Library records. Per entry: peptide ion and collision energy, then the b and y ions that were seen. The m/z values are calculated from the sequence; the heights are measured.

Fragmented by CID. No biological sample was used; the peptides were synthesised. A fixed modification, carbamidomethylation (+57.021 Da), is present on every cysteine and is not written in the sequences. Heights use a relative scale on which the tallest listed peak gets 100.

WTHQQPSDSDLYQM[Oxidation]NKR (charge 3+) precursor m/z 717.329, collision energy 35
209.132 -> I=1 y3++
213.100 -> I=1 b3++
277.130 -> I=4 b4++
288.134 -> I=7 b2
303.214 -> I=7 y2
341.159 -> I=7 b5++
417.257 -> I=7 y3
425.193 -> I=16 b3
428.211 -> I=21 y6++
484.753 -> I=24 y7++
490.715 -> I=9 b8++
534.231 -> I=6 b9++
542.266 -> I=7 y8++
553.252 -> I=23 b4
564.292 -> I=14 y4
585.782 -> I=27 y9++
591.744 -> I=5 b10++
643.296 -> I=21 y10++
648.286 -> I=6 b11++
681.310 -> I=100 b5
686.812 -> I=39 y11++
692.351 -> I=29 y5
729.818 -> I=3 b12++
735.338 -> I=67 y12++
799.367 -> I=19 y13++
855.414 -> I=40 y6
863.397 -> I=40 y14++
865.395 -> I=6 b7
867.365 -> I=2 b14++
924.386 -> I=3 b15++
931.926 -> I=30 y15++
968.498 -> I=5 y7
980.422 -> I=8 b8
982.450 -> I=8 y16++
988.434 -> I=3 b16++
1067.454 -> I=1 b9
1083.525 -> I=3 y8
1170.557 -> I=1 y9
1182.481 -> I=7 b10
1285.584 -> I=1 y10
1295.565 -> I=4 b11
1458.628 -> I=1 b12
1469.669 -> I=2 y12

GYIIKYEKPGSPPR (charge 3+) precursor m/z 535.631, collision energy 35
175.119 -> I=2 y1
185.116 -> I=1 y3++
221.092 -> I=18 b2
228.632 -> I=1 y4++
272.172 -> I=3 y2
288.181 -> I=1 b5++
305.669 -> I=76 y6++
334.176 -> I=37 b3
369.224 -> I=25 y3
369.713 -> I=25 b6++
369.716 -> I=25 y7++
434.234 -> I=4 b7++
434.238 -> I=4 y8++
447.260 -> I=10 b4
456.257 -> I=19 y4
498.282 -> I=2 b8++
513.278 -> I=30 y5
515.769 -> I=69 y9++
546.808 -> I=2 b9++
575.319 -> I=3 b10++
575.355 -> I=3 b5
579.817 -> I=63 y10++
610.331 -> I=100 y6
618.835 -> I=1 b11++
636.359 -> I=71 y11++
692.901 -> I=64 y12++
715.888 -> I=1 b13++
738.419 -> I=14 b6
738.426 -> I=14 y7
867.461 -> I=21 b7
867.468 -> I=21 y8
995.556 -> I=18 b8
1030.532 -> I=6 y9
1149.630 -> I=1 b10
1158.627 -> I=1 y10
1236.662 -> I=1 b11

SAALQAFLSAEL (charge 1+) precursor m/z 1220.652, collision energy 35
343.198 -> I=1 b4
419.214 -> I=1 y4
471.256 -> I=2 b5
532.298 -> I=1 y5
542.293 -> I=2 b6
679.366 -> I=5 y6
689.362 -> I=9 b7
750.403 -> I=6 y7
802.446 -> I=29 b8
878.462 -> I=3 y8
889.478 -> I=19 b9
960.515 -> I=30 b10
991.546 -> I=5 y9
1062.583 -> I=3 y10
1089.557 -> I=100 b11
1133.620 -> I=2 y11

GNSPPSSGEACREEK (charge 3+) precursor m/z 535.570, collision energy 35
172.072 -> I=11 b2
203.103 -> I=1 y3++
259.104 -> I=7 b3
276.155 -> I=3 y2
281.153 -> I=1 y4++
356.156 -> I=1 b4
361.169 -> I=1 y5++
396.687 -> I=1 y6++
461.208 -> I=1 y7++
489.719 -> I=1 y8++
533.235 -> I=1 y9++
561.299 -> I=1 y4
576.751 -> I=3 y10++
600.757 -> I=1 b12++
625.278 -> I=46 y11++
627.273 -> I=1 b7
665.278 -> I=2 b13++
673.804 -> I=100 y12++
684.295 -> I=1 b8
717.320 -> I=73 y13++
721.330 -> I=1 y5
729.799 -> I=1 b14++
774.341 -> I=1 y14++
792.367 -> I=1 y6
813.337 -> I=1 b9
884.374 -> I=1 b10

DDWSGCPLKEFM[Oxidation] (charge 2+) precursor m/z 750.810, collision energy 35
231.061 -> I=4 b2
313.122 -> I=16 y2
417.140 -> I=8 b3
442.164 -> I=8 y3
499.228 -> I=5 y8++
504.173 -> I=11 b4
530.232 -> I=6 b9++
561.194 -> I=7 b5
570.259 -> I=37 y4
594.753 -> I=5 b10++
635.783 -> I=29 y10++
668.287 -> I=29 b11++
683.343 -> I=17 y5
693.297 -> I=42 y11++
721.225 -> I=39 b6
780.396 -> I=100 y6
931.361 -> I=46 b8
940.427 -> I=17 y7
997.448 -> I=33 y8
1059.456 -> I=19 b9
1084.480 -> I=25 y9
1188.499 -> I=32 b10
1270.559 -> I=2 y10
1335.567 -> I=58 b11

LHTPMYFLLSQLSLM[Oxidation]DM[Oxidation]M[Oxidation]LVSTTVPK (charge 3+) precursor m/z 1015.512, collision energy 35
343.234 -> I=7 y3
352.198 -> I=3 b3
366.219 -> I=3 y7++
372.181 -> I=4 b6++
444.282 -> I=12 y4
449.251 -> I=2 b4
502.257 -> I=10 b8++
545.329 -> I=17 y5
558.799 -> I=8 b9++
580.291 -> I=7 b5
602.315 -> I=10 b10++
627.309 -> I=6 y11++
632.361 -> I=100 y6
666.344 -> I=7 b11++
700.827 -> I=22 y12++
722.886 -> I=10 b12++
731.430 -> I=36 y7
743.354 -> I=16 b6
757.369 -> I=33 y13++
766.403 -> I=12 b13++
800.885 -> I=28 y14++
822.945 -> I=20 b14++
844.514 -> I=35 y8
857.427 -> I=21 y15++
890.423 -> I=18 b7
896.462 -> I=16 b15++
921.456 -> I=27 y16++
991.549 -> I=20 y9
1003.507 -> I=69 b8
1021.515 -> I=2 y18++
1027.493 -> I=4 b17++
1116.591 -> I=42 b9
1138.585 -> I=15 y10
1151.591 -> I=11 y20++
1157.553 -> I=32 b19++
1203.623 -> I=10 b10
1207.087 -> I=44 b20++
1250.603 -> I=25 b21++
1253.612 -> I=29 y11
1298.643 -> I=16 y22++
1331.682 -> I=10 b11
1351.651 -> I=23 b23++
1397.693 -> I=9 y24++
1400.647 -> I=68 y12
1401.185 -> I=68 b24++
1444.766 -> I=21 b12
1513.731 -> I=14 y13
1531.798 -> I=9 b13
1600.763 -> I=28 y14
1644.882 -> I=10 b14
1713.847 -> I=4 y15
1791.917 -> I=1 b15
1841.906 -> I=1 y16
1906.944 -> I=2 b16

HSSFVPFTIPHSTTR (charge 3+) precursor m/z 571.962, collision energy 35
175.119 -> I=1 y1
189.111 -> I=1 y3++
225.098 -> I=4 b2
230.103 -> I=1 b4++
232.627 -> I=1 y4++
276.167 -> I=1 y2
279.637 -> I=1 b5++
301.156 -> I=6 y5++
312.130 -> I=1 b3
328.164 -> I=13 b6++
349.683 -> I=37 y6++
377.214 -> I=2 y3
401.698 -> I=2 b7++
406.225 -> I=4 y7++
452.222 -> I=7 b8++
456.749 -> I=3 y8++
459.199 -> I=3 b4
464.246 -> I=12 y4
508.764 -> I=1 b9++
530.283 -> I=2 y9++
557.290 -> I=4 b10++
558.267 -> I=23 b5
578.809 -> I=12 y10++
601.305 -> I=7 y5
625.819 -> I=2 b11++
628.343 -> I=4 y11++
655.320 -> I=1 b6
669.336 -> I=1 b12++
698.358 -> I=100 y6
701.878 -> I=3 y12++
719.859 -> I=1 b13++
745.394 -> I=13 y13++
770.383 -> I=1 b14++
788.910 -> I=11 y14++
802.388 -> I=5 b7
811.442 -> I=4 y7
903.436 -> I=11 b8
912.490 -> I=5 y8
1016.520 -> I=13 b9
1059.558 -> I=1 y9
1113.573 -> I=1 b10
1156.611 -> I=7 y10

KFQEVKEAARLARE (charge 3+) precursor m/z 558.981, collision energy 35
152.584 -> I=1 y2++
188.103 -> I=1 y3++
267.140 -> I=1 b4++
276.171 -> I=3 b2
304.162 -> I=1 y2
322.696 -> I=1 y5++
358.214 -> I=1 y6++
375.199 -> I=1 y3
393.733 -> I=14 y7++
404.229 -> I=1 b3
445.243 -> I=1 b7++
458.254 -> I=3 y8++
480.761 -> I=1 b8++
488.283 -> I=2 y4
516.280 -> I=49 b9++
522.301 -> I=7 y9++
533.272 -> I=1 b4
571.836 -> I=9 y10++
594.330 -> I=1 b10++
632.340 -> I=2 b5
636.357 -> I=16 y11++
644.384 -> I=1 y5
686.391 -> I=1 b12++
700.386 -> I=55 y12++
715.421 -> I=1 y6
760.435 -> I=1 b6
764.441 -> I=5 b13++
773.920 -> I=100 y13++
786.458 -> I=1 y7
889.478 -> I=2 b7
915.501 -> I=1 y8
960.515 -> I=1 b8
1031.552 -> I=1 b9
1043.596 -> I=1 y9
1142.664 -> I=1 y10
1271.707 -> I=1 y11

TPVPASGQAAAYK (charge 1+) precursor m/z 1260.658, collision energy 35
381.213 -> I=1 y3
452.250 -> I=2 y4
466.266 -> I=1 b5
523.287 -> I=4 y5
553.298 -> I=1 b6
610.320 -> I=1 b7
651.346 -> I=1 y6
708.367 -> I=10 y7
738.378 -> I=2 b8
795.400 -> I=10 y8
809.415 -> I=5 b9
866.437 -> I=2 y9
880.452 -> I=8 b10
951.489 -> I=14 b11
963.489 -> I=100 y10
1062.558 -> I=14 y11
1114.553 -> I=21 b12
1159.611 -> I=4 y12

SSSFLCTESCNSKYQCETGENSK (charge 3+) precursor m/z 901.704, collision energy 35
262.103 -> I=1 b3
348.188 -> I=10 y3
409.172 -> I=5 b4
462.690 -> I=3 y8++
477.230 -> I=6 y4
522.256 -> I=16 b5
526.719 -> I=4 y9++
534.252 -> I=19 y5
608.251 -> I=7 y10++
635.299 -> I=19 y6
672.298 -> I=13 y11++
682.286 -> I=14 b6
744.808 -> I=1 b13++
764.342 -> I=23 y7
772.836 -> I=20 y13++
783.334 -> I=3 b7
826.340 -> I=17 b14++
852.851 -> I=33 y14++
890.369 -> I=48 b15++
896.367 -> I=1 y15++
912.377 -> I=3 b8
924.373 -> I=45 y8
960.889 -> I=43 y16++
970.385 -> I=15 b16++
999.409 -> I=3 b9
1011.412 -> I=100 y17++
1052.431 -> I=17 y9
1085.430 -> I=8 b18++
1159.439 -> I=7 b10
1178.462 -> I=11 b20++
1215.495 -> I=21 y10
1273.482 -> I=5 b11
1278.999 -> I=2 b22++
1308.536 -> I=1 y22++
1343.590 -> I=3 y11
1360.514 -> I=5 b12
1430.622 -> I=1 y12
1488.609 -> I=4 b13
1651.673 -> I=3 b14
1779.731 -> I=1 b15

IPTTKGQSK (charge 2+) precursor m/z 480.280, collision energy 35
147.113 -> I=3 y1
210.116 -> I=1 y4++
211.144 -> I=5 b2
234.145 -> I=2 y2
271.171 -> I=1 b5++
274.164 -> I=3 y5++
312.192 -> I=2 b3
362.203 -> I=2 y3
375.211 -> I=10 y7++
407.227 -> I=5 b8++
413.239 -> I=4 b4
419.225 -> I=9 y4
423.738 -> I=100 y8++
541.334 -> I=7 b5
547.320 -> I=5 y5
598.356 -> I=7 b6
648.367 -> I=11 y6
726.414 -> I=2 b7
749.415 -> I=15 y7
813.446 -> I=6 b8
846.468 -> I=7 y8